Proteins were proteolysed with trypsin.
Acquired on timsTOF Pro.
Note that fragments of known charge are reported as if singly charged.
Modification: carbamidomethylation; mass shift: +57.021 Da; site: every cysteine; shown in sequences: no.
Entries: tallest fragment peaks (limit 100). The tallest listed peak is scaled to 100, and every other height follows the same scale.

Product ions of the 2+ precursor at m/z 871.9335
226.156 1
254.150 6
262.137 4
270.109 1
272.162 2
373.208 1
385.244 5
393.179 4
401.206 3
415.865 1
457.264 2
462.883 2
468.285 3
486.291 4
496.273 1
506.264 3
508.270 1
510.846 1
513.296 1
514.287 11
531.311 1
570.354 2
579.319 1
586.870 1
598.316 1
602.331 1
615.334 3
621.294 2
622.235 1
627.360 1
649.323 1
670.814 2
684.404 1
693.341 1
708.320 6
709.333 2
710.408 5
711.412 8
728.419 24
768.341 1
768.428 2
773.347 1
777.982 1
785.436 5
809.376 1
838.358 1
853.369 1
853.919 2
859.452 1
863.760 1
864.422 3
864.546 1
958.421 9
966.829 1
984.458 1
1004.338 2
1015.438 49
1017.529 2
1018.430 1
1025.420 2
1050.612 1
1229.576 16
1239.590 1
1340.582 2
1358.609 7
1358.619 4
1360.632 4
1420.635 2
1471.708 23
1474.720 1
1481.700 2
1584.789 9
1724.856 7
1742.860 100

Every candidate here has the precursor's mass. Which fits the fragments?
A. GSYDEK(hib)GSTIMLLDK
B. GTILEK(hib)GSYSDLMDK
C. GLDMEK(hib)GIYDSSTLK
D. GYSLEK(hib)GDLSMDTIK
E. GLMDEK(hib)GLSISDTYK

Option B. Match counts for b and y ions: 2 for A, 17 for B, 0 for C, 0 for D and 0 for E.

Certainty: highly likely
What each peak is: 1742.86 parent | 1015.44 y9 | 728.42 b6 | 1471.71 y12 | 1229.58 y10 | 514.29 b5 | 958.42 y8 | 1584.79 y13 | 254.15 b3-H2O | 708.32 y6 | 385.24 b4 | 710.41 b6-H2O | 785.44 b7 | 262.14 y2 | 1358.62 y11 | 393.18 y3 | 486.29 a5 | 401.21 int. EK(hib)G | 506.26 y4 | 670.81 y11-H2O++ | 621.29 y5 | 768.43 b7-NH3 | 570.35 int. ILEK(hib) | 1340.58 y11-H2O | 1017.53 b9-H2O | 457.26 int. LEK(hib) | 1481.70 b13 | 272.16 b3 | 853.37 y7-H2O | 496.27 b5-H2O